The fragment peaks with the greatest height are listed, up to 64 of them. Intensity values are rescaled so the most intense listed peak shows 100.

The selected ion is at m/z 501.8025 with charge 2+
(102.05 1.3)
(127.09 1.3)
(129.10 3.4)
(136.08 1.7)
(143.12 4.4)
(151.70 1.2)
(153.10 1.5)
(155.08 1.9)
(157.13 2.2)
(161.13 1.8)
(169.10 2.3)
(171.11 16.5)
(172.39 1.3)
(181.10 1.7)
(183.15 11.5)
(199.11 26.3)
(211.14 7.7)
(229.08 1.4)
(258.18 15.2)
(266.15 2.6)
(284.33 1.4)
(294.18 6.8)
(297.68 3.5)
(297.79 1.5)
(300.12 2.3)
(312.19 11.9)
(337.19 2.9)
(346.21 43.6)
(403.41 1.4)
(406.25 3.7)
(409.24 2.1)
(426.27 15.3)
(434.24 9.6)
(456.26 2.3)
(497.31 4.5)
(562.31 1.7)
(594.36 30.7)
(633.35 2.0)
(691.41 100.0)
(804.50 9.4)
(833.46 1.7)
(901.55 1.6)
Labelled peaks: no assignments
Proposed sequence: unidentified
Precursor neutral mass: 1001.590 Da

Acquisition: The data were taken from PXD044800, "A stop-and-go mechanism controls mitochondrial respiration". Species sampled: Saccharomyces cerevisiae. Sample conditions: material: mitochondria. Enzyme: trypsin. Measured on Orbitrap Exploris 480.